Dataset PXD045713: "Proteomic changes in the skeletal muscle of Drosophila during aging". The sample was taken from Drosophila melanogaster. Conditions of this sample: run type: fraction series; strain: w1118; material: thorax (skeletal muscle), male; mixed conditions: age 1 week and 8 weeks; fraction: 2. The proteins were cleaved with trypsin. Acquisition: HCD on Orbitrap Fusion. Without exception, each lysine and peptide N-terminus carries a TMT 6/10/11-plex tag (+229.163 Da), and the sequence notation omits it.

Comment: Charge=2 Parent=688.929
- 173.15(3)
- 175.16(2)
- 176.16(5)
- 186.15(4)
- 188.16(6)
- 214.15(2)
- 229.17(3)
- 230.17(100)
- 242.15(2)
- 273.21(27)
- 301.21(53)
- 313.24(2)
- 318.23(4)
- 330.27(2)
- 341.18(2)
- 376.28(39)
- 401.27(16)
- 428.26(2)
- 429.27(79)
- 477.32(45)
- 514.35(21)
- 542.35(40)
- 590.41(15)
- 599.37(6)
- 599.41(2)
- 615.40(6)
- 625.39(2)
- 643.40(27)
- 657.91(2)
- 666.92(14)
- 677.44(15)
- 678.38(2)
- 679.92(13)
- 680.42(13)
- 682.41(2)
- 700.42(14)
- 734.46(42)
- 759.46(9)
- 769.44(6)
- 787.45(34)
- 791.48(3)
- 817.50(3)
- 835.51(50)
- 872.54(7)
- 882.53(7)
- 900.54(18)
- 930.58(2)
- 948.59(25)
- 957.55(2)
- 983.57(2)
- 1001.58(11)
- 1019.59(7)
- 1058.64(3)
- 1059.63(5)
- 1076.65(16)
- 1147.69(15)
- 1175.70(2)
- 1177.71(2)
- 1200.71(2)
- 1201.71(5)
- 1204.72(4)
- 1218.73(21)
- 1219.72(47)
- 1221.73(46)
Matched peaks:
int(QL-CO) 214.15
whole tag 230.17
int(QL) 242.15
a1 273.21
b1 301.21
y1 376.28
a2 401.27
b2 429.27
y2 477.32
a3 514.35
b3 542.35
y3 590.41
a4 615.40
b4-H2O 625.39
b4 643.40
y4 677.44
precursor-H2O++ 679.92
precursor-NH3++ 680.42
b5-H2O 682.41
b5 700.42
y5 734.46
a6 759.46
b6-H2O 769.44
b6 787.45
y6-H2O 817.50
y6 835.51
a7 872.54
b7-H2O 882.53
b7 900.54
y7-H2O 930.58
y7 948.59
b8-H2O 983.57
b8 1001.58
y8-H2O 1058.64
y8-NH3 1059.63
y8 1076.65
Best hit: AQLTGSITK - 99%
Modifications: only the fixed ones | Chemical formula: C55[13C]8H111N13[15N]2O18 | Theoretical neutral mass: 1375.8441 Da | Neutral mass: 1375.843 Da